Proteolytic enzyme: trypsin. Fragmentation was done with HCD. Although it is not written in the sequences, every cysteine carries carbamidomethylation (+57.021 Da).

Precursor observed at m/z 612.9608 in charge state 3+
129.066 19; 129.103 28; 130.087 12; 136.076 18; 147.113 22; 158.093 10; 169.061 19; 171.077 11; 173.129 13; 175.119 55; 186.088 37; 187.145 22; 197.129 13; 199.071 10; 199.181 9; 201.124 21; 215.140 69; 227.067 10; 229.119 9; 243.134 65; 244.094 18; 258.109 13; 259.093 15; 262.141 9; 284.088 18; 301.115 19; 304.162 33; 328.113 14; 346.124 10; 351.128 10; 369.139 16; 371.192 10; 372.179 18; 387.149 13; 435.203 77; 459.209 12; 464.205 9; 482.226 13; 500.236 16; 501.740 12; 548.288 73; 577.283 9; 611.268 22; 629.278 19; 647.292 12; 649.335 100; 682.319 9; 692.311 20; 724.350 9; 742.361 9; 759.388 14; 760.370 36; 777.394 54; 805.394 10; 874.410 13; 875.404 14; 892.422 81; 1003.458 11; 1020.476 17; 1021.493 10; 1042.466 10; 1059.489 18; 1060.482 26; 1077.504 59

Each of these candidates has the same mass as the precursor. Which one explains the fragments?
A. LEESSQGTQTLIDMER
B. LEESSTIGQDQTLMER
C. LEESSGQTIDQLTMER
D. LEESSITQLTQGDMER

Choice B, LEESSTIGQDQTLMER.

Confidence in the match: 99%
Fragment matches:
mz,ion
649.335,y5
892.422,y7
435.203,y3
548.288,y4
215.140,a2
243.134,b2
1077.504,y9
175.119,y1
777.394,y6
186.088,internal GQ
760.370,b7
304.162,y2
1060.482,b10
301.115,internal GQD
629.278,b6-18
372.179,b3
1059.489,y9-18
244.094,internal QD
1020.476,y8
259.093,internal EE
328.113,internal EES-18
759.388,y6-18
874.410,y7-18
459.209,b4
501.740,y8-18(2+)
647.292,b6
1003.458,y8-17
1042.466,b10-18
346.124,internal EES
158.093,y1-17
742.361,b7-18
724.350,y13-18(2+)